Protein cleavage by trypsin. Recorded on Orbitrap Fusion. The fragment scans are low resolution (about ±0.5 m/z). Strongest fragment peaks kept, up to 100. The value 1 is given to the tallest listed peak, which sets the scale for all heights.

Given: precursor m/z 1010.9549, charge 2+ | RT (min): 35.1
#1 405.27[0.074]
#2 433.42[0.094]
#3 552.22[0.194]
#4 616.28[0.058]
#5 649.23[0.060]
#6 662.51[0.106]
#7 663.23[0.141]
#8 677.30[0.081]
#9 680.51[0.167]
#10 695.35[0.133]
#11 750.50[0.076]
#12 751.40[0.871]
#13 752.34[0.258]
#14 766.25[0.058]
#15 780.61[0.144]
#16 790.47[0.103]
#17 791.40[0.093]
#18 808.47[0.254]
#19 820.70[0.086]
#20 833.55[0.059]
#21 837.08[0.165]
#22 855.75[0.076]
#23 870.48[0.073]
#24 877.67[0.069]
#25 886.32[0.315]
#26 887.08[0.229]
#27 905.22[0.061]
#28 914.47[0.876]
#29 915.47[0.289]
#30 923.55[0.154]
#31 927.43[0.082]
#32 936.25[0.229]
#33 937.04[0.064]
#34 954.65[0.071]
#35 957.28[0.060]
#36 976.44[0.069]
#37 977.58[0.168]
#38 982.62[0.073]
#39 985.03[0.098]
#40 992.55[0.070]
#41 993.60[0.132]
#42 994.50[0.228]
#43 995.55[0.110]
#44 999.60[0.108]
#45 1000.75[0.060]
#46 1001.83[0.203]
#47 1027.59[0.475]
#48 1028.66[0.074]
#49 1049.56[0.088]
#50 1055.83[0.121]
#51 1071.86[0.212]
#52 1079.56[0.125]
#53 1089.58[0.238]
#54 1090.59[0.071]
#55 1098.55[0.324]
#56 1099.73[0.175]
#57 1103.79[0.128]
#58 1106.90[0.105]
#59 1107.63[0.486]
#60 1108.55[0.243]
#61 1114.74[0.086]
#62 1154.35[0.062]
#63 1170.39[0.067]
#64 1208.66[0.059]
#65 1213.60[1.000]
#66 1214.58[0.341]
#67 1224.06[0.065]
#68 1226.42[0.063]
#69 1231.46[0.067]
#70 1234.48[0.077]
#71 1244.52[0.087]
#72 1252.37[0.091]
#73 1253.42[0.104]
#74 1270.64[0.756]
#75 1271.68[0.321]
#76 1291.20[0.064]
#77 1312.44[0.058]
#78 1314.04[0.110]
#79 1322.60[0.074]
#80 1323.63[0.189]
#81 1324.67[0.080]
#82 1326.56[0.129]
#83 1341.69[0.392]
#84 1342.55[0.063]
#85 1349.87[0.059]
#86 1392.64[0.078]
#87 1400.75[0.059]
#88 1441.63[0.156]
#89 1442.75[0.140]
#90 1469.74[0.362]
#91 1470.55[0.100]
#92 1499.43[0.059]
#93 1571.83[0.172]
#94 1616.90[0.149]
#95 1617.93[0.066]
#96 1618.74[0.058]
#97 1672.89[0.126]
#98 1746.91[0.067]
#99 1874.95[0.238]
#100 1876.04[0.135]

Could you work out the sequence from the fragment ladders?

With a charge of 2+, the precursor at m/z 1010.9549 amounts to 2019.895 Da as a neutral molecule.

The y ladder begins at 19.018 (water plus a proton) and is read from the C-terminus:
y? 405.27: +386.25 = a gap that this step does not resolve
y? 680.51: +275.24 = possibly C(+57.02) + D, or F + K/Q, or K/Q + M(+15.99)
y? 751.40: +70.89 = A
y? 914.47: +163.07 = Y
y? 1027.59: +113.12 = L/I
y? 1098.55: +70.96 = A
y? 1213.60: +115.05 = D
y? 1441.63: +228.03 = possibly D + L/I, or E + V, or M + P, or N + N
From the last y ion up to MH+: 579.27 = a gap that this step does not resolve

b ladder, starting at 1.007 for a proton, read from the N-terminus:
b? 695.35: +694.34 = a gap that this step does not resolve
b? 808.47: +113.12 = L/I
b? 923.55: +115.08 = D
b? 994.50: +70.95 = A
b? 1107.63: +113.13 = L/I
b? 1270.64: +163.01 = Y
b? 1341.69: +71.05 = A
b? 1469.74: +128.05 = K/Q
b? 1616.90: +147.16 = F
b? 1874.95: +258.05 = possibly E + E
Last b -> MH+ - H2O (whole peptide): 127.94 = K/Q

Between the cleavages of b 695.35 and y 1441.63, by the precursor mass: 115.07 = D

These steps get as far as {579.27}DLDALYA(K/Q)F{258.05}(K/Q), leaving the gaps open. L stands for leucine or isoleucine, which have the same mass.

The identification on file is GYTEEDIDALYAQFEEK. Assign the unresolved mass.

The gap of 579.27 is GYTEE, calculated 579.218.
The gap of 258.05 is EE, calculated 258.085.
Its calculated mass is 2019.895 Da, and the precursor gives 2019.895.

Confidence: 99%
Peak identities: y3 = 405.27; y5 = 680.51; y6 = 751.40; y7 = 914.47; y8 = 1027.59; y9 = 1098.55; y10 = 1213.60; y12 = 1441.63; y16^2 = 982.62; b6 = 695.35; b7 = 808.47; b8 = 923.55; b9 = 994.50; b10 = 1107.63; b11 = 1270.64; b12 = 1341.69; b13 = 1469.74; b14 = 1616.90; b16 = 1874.95; b6-18 = 677.30; b7-18 = 790.47; b9-18 = 976.44; b10-18 = 1089.58; b12-18 = 1323.63; a10 = 1079.56; y4 or a5 = 552.22; p-18^2 = 1001.83; y6 isotope = 752.34; y7 isotope = 915.47; b9 isotope = 995.55; y8 isotope = 1028.66; y9 isotope = 1099.73; b10 isotope = 1108.55; y10 isotope = 1214.58; b11 isotope = 1271.68; b12-18 isotope = 1324.67; b12 isotope = 1342.55; y12 isotope = 1442.75; b13 isotope = 1470.55; b14 isotope = 1617.93; b16 isotope = 1876.04